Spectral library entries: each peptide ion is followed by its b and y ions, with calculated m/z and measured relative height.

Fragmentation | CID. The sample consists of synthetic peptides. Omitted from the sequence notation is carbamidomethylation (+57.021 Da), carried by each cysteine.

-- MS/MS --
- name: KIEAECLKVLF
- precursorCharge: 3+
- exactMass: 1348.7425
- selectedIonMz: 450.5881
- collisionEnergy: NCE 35
166.0863=16 y1,186.1181=1 b3++,242.1863=1 b2,
279.1703=3 y2,286.1579=2 b5++,310.2125=1 y5++,
366.1733=3 b6++,371.2289=2 b3,378.2387=1 y3,
390.2278=6 y6++,422.7153=3 b7++,442.2660=3 b4,
486.7628=1 b8++,490.2677=1 y8++,506.3337=6 y4,
536.2970=7 b9++,571.3086=4 b5,592.8390=100 b10++,
611.3311=1 y10++,619.4178=7 y5,731.3392=2 b6,
779.4484=2 y6,844.4233=2 b7,908.4910=1 y7,
972.5182=1 b8

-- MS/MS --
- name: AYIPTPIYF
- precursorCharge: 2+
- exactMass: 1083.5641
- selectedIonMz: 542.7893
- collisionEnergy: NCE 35
166.0863=39 y1,235.1077=30 b2,329.1496=57 y2,
348.1918=52 b3,442.2336=6 y3,445.2445=10 b4,
640.3341=11 y5,643.3450=1 b6,737.3868=100 y6,
756.4291=37 b7,850.4709=5 y7,919.4924=75 b8

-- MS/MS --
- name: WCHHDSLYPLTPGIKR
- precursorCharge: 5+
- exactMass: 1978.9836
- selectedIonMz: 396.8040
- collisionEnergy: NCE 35
152.1106=1 y2++,158.4447=1 y4+++,175.1190=1 y1,
224.4781=1 y6+++,237.1634=1 y4++,246.0922=1 b5+++,
262.1728=1 y7+++,275.1029=1 b6+++,285.6897=6 y5++,
294.5237=78 y8+++,303.2139=1 y2,311.1212=1 b4++,
312.7975=1 b7+++,336.2136=25 y6++,347.1172=1 b2,
348.8782=1 y9+++,367.1520=5 b8+++,368.6346=1 b5++,
386.5729=1 y10+++,412.1507=1 b6++,415.5836=1 y11+++,
441.2820=85 y8++,453.9259=1 y12+++,468.6927=100 b7++,
470.8802=2 b11+++,473.3195=1 y4,484.1761=1 b3,
503.2311=1 b12+++,522.2382=1 b13+++,522.8137=1 y9++,
550.2244=55 b8++,570.3722=2 y5,579.3557=1 y10++,
598.7507=7 b9++,621.2350=1 b4,655.2928=1 b10++,
671.4199=1 y6,680.3852=1 y12++,823.2940=1 b6,
936.3781=1 b7,1099.4414=1 b8

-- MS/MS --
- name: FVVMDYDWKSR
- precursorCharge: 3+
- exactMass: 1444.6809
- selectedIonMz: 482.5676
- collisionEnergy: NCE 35
175.1190=1 y1,195.6266=1 y3++,247.1441=9 b2,
262.1510=1 y2,288.6663=2 y4++,346.1797=2 y5++,
346.2125=2 b3,390.2459=1 y3,427.7114=3 y6++,
477.2530=1 b4,550.7451=8 y8++,576.3253=1 y4,
592.2800=1 b5,600.2793=100 y9++,636.2919=1 b10++,
649.8135=4 y10++,691.3522=1 y5,755.3433=1 b6,
854.4155=1 y6,870.3702=1 b7,969.4424=1 y7,
1056.4496=1 b8,1100.4829=1 y8